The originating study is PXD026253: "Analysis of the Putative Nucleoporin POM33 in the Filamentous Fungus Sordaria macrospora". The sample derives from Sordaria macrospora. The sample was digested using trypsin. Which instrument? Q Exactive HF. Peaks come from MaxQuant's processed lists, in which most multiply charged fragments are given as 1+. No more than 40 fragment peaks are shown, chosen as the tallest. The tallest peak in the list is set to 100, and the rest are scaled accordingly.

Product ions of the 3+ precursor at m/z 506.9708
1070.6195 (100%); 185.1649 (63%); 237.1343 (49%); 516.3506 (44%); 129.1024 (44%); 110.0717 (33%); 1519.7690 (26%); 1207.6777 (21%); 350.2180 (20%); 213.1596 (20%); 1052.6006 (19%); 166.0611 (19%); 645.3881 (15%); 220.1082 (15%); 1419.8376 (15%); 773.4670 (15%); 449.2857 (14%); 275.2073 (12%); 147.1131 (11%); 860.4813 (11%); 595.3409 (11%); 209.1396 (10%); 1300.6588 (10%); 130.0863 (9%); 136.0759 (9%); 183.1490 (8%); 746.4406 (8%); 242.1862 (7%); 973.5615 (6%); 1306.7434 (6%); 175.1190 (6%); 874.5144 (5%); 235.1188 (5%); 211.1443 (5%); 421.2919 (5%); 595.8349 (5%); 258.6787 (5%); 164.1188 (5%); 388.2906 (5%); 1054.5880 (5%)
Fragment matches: y1+ +K at 147.1131, y2+ +K at 275.2073, y3+ +L at 388.2906, y5+ +GA at 516.3506, y5++ at 258.6787, y6+ +E at 645.3881, y7+ +T at 746.4406, y8+ +N at 860.4813, y9+ +L at 973.5615, y10+ +P at 1070.6195, y11+ +H at 1207.6777, y12+ +V at 1306.7434, y13+ +I at 1419.8376, b2+ +VI at 213.1596, b4+ +VH at 449.2857, b7+ +PLN at 773.4670, b8+ +T at 874.5144, y1-H2O+ at 129.1024, y1-NH3+ at 130.0863, y10-H2O+ at 1052.6006, y11-H2O++ at 595.3409, y11-NH3++ at 595.8349, a2+ at 185.1649, a4+ at 421.2919, internal PL-CO at 183.1490, internal VH-CO at 209.1396, internal PL at 211.1443, internal HP at 235.1188, internal VH at 237.1343, internal LK at 242.1862, internal IVH at 350.2180, immonium H at 110.0717
Suggested sequence: VIVHPLNTEGALKK - 0.99
Mods: none; Elemental formula: C69H119N19O19; Precursor mass error: -1.6 ppm; Matched intensity: 87%; Bond coverage: 12 of 13; From protein: Large ribosomal subunit protein uL23 N-terminal domain-containing protein (SMACR_07091, A0A8S8ZJ41); Protein positions: 75-88; Neutral mass: 1517.891 Da